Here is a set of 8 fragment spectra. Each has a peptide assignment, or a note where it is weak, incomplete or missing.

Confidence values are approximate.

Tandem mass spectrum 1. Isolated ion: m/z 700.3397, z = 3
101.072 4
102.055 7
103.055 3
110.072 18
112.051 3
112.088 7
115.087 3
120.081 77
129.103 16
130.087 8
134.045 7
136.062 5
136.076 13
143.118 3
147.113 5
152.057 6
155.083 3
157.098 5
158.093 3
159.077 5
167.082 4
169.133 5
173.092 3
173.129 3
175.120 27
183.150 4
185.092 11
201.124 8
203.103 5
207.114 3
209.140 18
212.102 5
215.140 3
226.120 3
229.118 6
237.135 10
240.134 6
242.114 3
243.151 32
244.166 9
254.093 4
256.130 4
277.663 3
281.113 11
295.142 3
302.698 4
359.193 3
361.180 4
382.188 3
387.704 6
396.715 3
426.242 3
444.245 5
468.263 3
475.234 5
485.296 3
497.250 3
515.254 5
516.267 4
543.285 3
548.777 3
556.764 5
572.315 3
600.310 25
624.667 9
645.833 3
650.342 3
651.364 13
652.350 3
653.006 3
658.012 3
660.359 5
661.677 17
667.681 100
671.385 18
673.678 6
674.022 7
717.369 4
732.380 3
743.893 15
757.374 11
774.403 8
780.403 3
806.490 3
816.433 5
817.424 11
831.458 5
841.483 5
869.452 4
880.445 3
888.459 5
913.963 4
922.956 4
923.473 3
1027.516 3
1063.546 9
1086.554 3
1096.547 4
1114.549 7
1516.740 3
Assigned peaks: 175.120: y1; 485.296: y4; 243.151: y4^2; 515.254: b5; 869.452: b9; 1027.516: b11; 1114.549: b12; 158.093: y1-NH3; 468.263: y4-NH3; 277.663: y5-H3PO4^2; 717.369: y6-H3PO4; 359.193: y6-H3PO4^2; 774.403: y7-H3PO4; 387.704: y7-H3PO4^2; 444.245: y8-H3PO4^2; 516.267: y10-H3PO4^2; 645.833: y13-H3PO4^2; 743.893: y15-H3PO4^2; 497.250: b5-H2O; 780.403: b8-H2O; 1096.547: b12-H2O; 548.777: b12-H2O^2; 1516.740: b16-H3PO4; 913.963: b19-H3PO4^2; 102.055: a1; 159.077: a2; 1086.554: a12; 667.681: parent-H3PO4^3; 112.088: imm. R-NH3; 136.076: imm. Y
Best hit: EGTARPVSATGSIGYS(+79.97)PGRR
Certainty: 99%
Mods: phosphorylation on S16
Calculated monoisotopic mass: 2097.9957 Da
From protein: Zinc finger PHD-type domain-containing protein (NCU09388, Q7SCV6)

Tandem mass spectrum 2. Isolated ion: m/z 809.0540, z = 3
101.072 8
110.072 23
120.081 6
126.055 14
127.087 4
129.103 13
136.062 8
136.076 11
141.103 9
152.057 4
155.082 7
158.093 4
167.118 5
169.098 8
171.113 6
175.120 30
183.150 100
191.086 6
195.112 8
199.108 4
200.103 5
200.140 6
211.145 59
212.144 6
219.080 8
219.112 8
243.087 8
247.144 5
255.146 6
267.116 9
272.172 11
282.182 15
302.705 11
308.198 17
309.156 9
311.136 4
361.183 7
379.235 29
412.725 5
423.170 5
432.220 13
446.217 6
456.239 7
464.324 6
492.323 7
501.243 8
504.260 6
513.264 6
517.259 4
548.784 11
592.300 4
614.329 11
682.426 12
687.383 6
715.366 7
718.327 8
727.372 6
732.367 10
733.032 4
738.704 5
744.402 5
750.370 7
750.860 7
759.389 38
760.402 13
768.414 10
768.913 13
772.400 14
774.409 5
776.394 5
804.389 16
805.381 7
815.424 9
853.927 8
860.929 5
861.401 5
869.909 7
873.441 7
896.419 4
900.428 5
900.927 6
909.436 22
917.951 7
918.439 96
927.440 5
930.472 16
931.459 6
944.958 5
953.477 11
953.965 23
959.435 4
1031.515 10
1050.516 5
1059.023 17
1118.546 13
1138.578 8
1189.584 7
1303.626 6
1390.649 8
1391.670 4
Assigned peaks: 175.120: y1; 361.183: y3; 432.220: y4; 211.145: b2; 308.198: b3; 492.323: b5; 158.093: y1-NH3; 501.243: y5-H3PO4; 614.329: y6-H3PO4; 715.366: y7-H3PO4; 772.400: y8-H3PO4; 873.441: y9-H3PO4; 930.472: y10-H3PO4; 1031.515: y11-H3PO4; 1118.546: y12-H3PO4; 1189.584: y13-H3PO4; 1303.626: y14-H3PO4; 1390.649: y15-H3PO4; 869.909: y18-H3PO4^2; 918.439: y19-H3PO4^2; 953.965: y20-H3PO4^2; 1059.023: y22-H3PO4^2; 504.260: b10-NH3^2; 183.150: a2; 464.324: a5; 776.394: parent-H3PO4^3; 141.103: int AP-CO; 167.118: int PP-CO; 169.098: int AP; 195.112: int PP; 282.182: int PIA; 309.156: int PPN; 379.235: int PPIA; 446.217: int PPNH; 110.072: imm. H
Best hit: LPPIAPPNHSNASTGTGTLS(+79.97)AGER
Certainty: 99%
Mods: phosphorylation on S20
Calculated monoisotopic mass: 2424.1435 Da
From protein: Uncharacterized protein (NCU05219, V5IP34)

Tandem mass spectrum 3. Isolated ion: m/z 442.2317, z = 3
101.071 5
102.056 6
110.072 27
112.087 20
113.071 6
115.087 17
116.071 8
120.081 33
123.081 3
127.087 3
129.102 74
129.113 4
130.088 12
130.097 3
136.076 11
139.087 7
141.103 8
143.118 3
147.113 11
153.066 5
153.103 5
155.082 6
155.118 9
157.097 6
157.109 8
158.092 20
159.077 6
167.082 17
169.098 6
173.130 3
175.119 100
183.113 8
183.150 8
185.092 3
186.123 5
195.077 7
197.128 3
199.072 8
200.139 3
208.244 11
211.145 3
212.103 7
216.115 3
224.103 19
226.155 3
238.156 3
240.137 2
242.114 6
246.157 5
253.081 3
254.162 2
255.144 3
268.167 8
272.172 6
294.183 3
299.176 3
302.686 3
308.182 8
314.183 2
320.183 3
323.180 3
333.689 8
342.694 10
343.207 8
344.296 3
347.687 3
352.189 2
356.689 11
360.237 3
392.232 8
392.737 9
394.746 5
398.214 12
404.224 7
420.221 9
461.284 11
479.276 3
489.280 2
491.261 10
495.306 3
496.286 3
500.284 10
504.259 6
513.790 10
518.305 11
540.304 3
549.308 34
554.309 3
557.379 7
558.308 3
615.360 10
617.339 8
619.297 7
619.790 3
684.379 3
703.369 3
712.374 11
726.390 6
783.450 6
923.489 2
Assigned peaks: 147.113: y1; 712.374: y7; 356.689: y7^2; 200.139: b2; 158.092: b3^2; 684.379: b7; 342.694: b7^2; 130.088: y1-NH3; 347.687: y7-H2O^2; 404.224: y8-H2O^2; 183.113: b2-NH3; 242.114: b5-NH3^2; 333.689: b7-H2O^2; 101.071: imm. Q; 102.056: imm. E
Best hit: KADGQLAGEPNPK
Certainty: 80%

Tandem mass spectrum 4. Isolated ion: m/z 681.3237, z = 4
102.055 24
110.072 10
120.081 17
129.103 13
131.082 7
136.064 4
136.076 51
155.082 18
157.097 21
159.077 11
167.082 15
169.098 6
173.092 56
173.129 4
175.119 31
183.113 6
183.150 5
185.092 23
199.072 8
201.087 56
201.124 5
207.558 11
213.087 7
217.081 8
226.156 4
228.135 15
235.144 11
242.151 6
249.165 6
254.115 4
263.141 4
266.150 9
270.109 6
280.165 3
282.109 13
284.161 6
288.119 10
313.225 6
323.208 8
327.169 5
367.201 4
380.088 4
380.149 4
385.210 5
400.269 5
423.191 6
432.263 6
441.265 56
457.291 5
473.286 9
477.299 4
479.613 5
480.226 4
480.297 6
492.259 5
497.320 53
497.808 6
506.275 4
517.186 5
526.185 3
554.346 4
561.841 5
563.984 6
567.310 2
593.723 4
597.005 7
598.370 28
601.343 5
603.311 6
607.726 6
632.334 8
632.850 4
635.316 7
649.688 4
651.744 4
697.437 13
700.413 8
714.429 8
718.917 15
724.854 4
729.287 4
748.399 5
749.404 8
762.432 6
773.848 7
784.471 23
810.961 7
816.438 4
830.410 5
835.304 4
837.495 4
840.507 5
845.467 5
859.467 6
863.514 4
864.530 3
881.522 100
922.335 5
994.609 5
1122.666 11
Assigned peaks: 175.119: y1; 400.269: y3; 497.320: y4; 249.165: y4^2; 598.370: y5; 697.437: y6; 784.471: y7; 881.522: y8; 441.265: y8^2; 994.609: y9; 497.808: y9^2; 1122.666: y11; 561.841: y11^2; 201.087: b2; 288.119: b3; 480.297: y4-NH3; 863.514: y8-H2O; 432.263: y8-H2O^2; 270.109: b3-H2O; 173.092: a2; 129.103: int VG-CO; 157.097: int VG; 167.082: int SP-H2O; 173.129: int VT-CO; 183.113: int VT-H2O; 185.092: int SP; 199.072: int ES-H2O; 201.124: int VT; 213.087: int PD; 217.081: int ES; 226.156: int PK; 228.135: int VGA; 235.144: int YV-CO; 242.151: int GAL; 263.141: int YV; 266.150: int PSV-H2O; 284.161: int PSV; 323.208: int PPK; 380.088: int S(+79.97)PD; 380.149: int SEY; 385.210: int PSVT; 102.055: imm. E; 136.076: imm. Y
Best hit: AESPSDRS(+79.97)PDSEYVGALPSVTPPKR
Certainty: 50%
Also possible: AESPSDRSPDS(+79.97)EYVGALPSVTPPKR [15%]; AESPS(+79.97)DRSPDSEYVGALPSVTPPKR [10%]; AESPSDRSPDSEY(+79.97)VGALPSVTPPKR [5%]
The peaks do not settle the modification site.
From protein: Triacylglycerol lipase (NCU02148, Q7SER8)

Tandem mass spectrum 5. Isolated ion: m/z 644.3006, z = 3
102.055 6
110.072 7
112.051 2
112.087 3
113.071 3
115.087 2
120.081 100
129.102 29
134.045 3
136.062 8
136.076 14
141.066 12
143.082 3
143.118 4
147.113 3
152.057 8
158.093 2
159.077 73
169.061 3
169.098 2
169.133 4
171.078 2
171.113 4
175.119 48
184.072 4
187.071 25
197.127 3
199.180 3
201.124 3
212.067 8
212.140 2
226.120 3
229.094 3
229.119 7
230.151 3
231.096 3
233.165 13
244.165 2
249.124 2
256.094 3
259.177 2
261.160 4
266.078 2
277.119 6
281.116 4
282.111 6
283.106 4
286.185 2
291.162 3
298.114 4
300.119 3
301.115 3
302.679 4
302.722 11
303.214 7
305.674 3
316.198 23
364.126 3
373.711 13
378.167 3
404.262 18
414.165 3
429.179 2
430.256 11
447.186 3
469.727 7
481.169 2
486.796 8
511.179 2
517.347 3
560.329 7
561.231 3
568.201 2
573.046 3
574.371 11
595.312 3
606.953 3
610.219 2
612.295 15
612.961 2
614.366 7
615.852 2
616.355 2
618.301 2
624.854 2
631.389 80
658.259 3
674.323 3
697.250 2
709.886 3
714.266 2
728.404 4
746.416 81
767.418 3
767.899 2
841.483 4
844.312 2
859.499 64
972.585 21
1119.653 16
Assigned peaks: 175.119: y1; 303.214: y2; 404.262: y3; 517.347: y4; 259.177: y4^2; 574.371: y5; 631.389: y6; 316.198: y6^2; 746.416: y7; 373.711: y7^2; 859.499: y8; 430.256: y8^2; 972.585: y9; 486.796: y9^2; 1119.653: y10; 560.329: y10^2; 624.854: y11^2; 187.071: b2; 301.115: b3; 158.093: y1-NH3; 286.185: y2-NH3; 614.366: y6-NH3; 728.404: y7-H2O; 841.483: y8-H2O; 615.852: y11-H2O^2; 709.886: y13-H3PO4^2; 169.061: b2-H2O; 283.106: b3-H2O; 714.266: b7-H3PO4; 159.077: a2; 143.118: int GI-CO; 171.113: int GI; 201.124: int LD-CO; 212.140: int TK-H2O; 229.094: int NN; 229.119: int LD; 230.151: int TK; 231.096: int TE; 233.165: int FI-CO; 249.124: int EF-CO; 261.160: int FI; 277.119: int EF; 378.167: int TEF; 102.055: imm. E; 112.087: imm. R-NH3; 120.081: imm. F; 616.355: y11-H2O^2 M+1
Best hit: DANNS(+79.97)TEFILDGGITKR
Certainty: 90%
Also possible: DANNST(+79.97)EFILDGGITKR [10%]
The peaks do not settle the modification site.
Mods: phosphorylation on S5
Calculated monoisotopic mass: 1929.8833 Da
From protein: Rhodopsin domain-containing protein (NCU04106, V5INC6)

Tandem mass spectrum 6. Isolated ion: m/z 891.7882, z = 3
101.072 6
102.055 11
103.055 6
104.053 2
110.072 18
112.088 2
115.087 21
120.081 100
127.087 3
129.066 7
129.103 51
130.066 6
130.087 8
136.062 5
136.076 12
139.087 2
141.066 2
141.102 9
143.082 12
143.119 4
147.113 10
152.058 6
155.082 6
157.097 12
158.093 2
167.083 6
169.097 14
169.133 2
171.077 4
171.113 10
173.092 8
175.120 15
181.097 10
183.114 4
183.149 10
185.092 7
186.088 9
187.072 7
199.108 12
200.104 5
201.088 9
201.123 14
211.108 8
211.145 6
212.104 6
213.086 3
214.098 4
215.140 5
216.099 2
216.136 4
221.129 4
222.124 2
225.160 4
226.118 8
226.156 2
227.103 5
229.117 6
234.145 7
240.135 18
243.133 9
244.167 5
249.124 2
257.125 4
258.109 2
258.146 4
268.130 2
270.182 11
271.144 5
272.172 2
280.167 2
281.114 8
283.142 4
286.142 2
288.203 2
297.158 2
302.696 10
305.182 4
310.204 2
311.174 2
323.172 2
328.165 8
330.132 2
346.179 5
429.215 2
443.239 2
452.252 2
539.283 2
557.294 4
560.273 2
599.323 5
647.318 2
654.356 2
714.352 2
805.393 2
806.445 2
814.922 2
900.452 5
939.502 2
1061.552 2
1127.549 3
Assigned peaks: 147.113: y1; 234.145: y2; 305.182: y3; 452.252: y4; 599.323: y5; 714.352: y6; 1127.549: y10; 814.922: y14^2; 157.097: b2; 270.182: b3; 130.087: y1-NH3; 216.136: y2-H2O; 139.087: b2-H2O; 129.103: a2; 286.142: int GID; 328.165: int PTF-H2O; 346.179: int PTF; 560.273: int PTFVD; 101.072: imm. Q; 102.055: imm. E; 120.081: imm. F; 136.076: imm. Y
Best hit: GVIEPTFVDSPLYKDQGIDFFASK
Certainty: 90%
Mods: none
Calculated monoisotopic mass: 2672.3374 Da
From protein: Malate dehydrogenase (tca-15, Q7S1D6)

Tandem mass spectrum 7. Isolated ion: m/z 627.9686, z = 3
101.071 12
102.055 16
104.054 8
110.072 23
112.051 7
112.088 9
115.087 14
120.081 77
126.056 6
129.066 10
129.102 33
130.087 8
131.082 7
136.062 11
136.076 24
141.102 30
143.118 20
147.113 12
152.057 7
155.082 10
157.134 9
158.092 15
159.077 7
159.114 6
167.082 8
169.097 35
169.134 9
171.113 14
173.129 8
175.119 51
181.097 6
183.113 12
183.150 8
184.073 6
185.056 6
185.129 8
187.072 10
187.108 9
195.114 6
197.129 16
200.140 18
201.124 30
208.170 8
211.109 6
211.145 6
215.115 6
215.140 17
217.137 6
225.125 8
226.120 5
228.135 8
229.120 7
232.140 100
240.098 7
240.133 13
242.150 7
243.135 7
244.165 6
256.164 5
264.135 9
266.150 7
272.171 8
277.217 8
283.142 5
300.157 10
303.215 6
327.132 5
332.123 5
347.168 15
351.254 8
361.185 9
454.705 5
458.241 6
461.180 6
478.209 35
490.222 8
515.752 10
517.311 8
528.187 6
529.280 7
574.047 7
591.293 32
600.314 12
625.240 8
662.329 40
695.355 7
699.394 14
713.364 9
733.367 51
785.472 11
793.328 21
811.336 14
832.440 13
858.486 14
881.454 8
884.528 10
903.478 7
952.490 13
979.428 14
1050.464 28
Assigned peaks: 175.119: y1; 232.140: y2; 347.168: y3; 478.209: y4; 591.293: y5; 662.329: y6; 733.367: y7; 832.440: y8; 903.478: y9; 169.097: b2; 266.150: b3; 811.336: b8; 979.428: b10; 1050.464: b11; 158.092: y1-NH3; 215.115: y2-NH3; 461.180: y4-NH3; 529.280: b6-H3PO4; 713.364: b8-H3PO4; 793.328: b8-H2O; 881.454: b10-H3PO4; 952.490: b11-H3PO4; 141.102: a2; 143.118: int AV-CO; 157.134: int AL-CO; 171.113: int AV; 185.129: int AL; 195.114: int PP; 240.133: int PAA; 242.150: int AAV; 256.164: int AAL; 104.054: imm. M; 112.088: imm. R-NH3
Best hit: APPPPS(+79.97)PSPAAVAALMDGR
Certainty: 85%
Also possible: APPPPSPS(+79.97)PAAVAALMDGR [15%]
The peaks do not settle the modification site.
Mods: phosphorylation on S6
Calculated monoisotopic mass: 1880.8856 Da
From protein: IDC1 protein (ham-5, V5IN79)

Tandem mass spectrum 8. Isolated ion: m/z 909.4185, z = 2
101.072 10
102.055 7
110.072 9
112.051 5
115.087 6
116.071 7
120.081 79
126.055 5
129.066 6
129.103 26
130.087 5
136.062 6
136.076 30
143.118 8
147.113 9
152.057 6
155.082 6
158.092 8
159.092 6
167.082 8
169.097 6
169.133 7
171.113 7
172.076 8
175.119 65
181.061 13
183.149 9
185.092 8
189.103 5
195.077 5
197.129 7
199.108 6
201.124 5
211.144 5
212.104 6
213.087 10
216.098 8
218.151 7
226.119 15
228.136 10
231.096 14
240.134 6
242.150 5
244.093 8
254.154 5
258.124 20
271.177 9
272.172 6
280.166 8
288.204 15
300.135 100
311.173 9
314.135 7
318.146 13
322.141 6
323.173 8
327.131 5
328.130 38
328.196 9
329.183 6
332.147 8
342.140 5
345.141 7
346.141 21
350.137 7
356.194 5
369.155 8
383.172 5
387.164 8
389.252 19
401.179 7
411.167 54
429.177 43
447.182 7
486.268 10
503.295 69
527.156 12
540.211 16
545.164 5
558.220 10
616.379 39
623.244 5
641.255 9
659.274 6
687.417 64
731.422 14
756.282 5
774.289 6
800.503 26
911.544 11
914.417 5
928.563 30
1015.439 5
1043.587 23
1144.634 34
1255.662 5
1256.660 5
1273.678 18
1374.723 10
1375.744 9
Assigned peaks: 175.119: y1; 288.204: y2; 389.252: y3; 503.295: y4; 616.379: y5; 687.417: y6; 800.503: y7; 928.563: y8; 1043.587: y9; 1144.634: y10; 1273.678: y11; 1374.723: y12; 545.164: b4; 158.092: y1-NH3; 271.177: y2-NH3; 486.268: y4-NH3; 1255.662: y11-H2O; 1256.660: y11-NH3; 346.141: b3-H3PO4; 527.156: b4-H2O; 102.055: a1; 213.087: int TE-H2O; 216.098: int NT; 228.136: int IN; 231.096: int TE; 242.150: int QL; 244.093: int DQ; 311.173: int INT-H2O; 314.135: int TET-H2O; 327.131: int TDQ-H2O; 329.183: int INT; 332.147: int TET; 345.141: int TDQ; 101.072: imm. Q; 120.081: imm. F
Best hit: (+42.01)-SS(+79.97)FTETDQLAINTIR
Certainty: 80%
Also possible: (+42.01)-S(+79.97)SFTETDQLAINTIR [15%]
The peaks do not settle the modification site.
From protein: Transketolase (NCU01328, F5HDV2)

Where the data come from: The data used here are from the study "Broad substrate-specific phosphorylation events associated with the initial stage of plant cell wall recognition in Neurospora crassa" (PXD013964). The sample was obtained from Neurospora crassa. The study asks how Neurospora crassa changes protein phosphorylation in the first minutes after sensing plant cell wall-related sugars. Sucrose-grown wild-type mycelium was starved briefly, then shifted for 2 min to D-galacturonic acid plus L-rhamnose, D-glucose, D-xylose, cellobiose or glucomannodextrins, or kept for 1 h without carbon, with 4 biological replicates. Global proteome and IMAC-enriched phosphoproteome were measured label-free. Peptides were generated by digestion with trypsin. Source instrument: Q Exactive.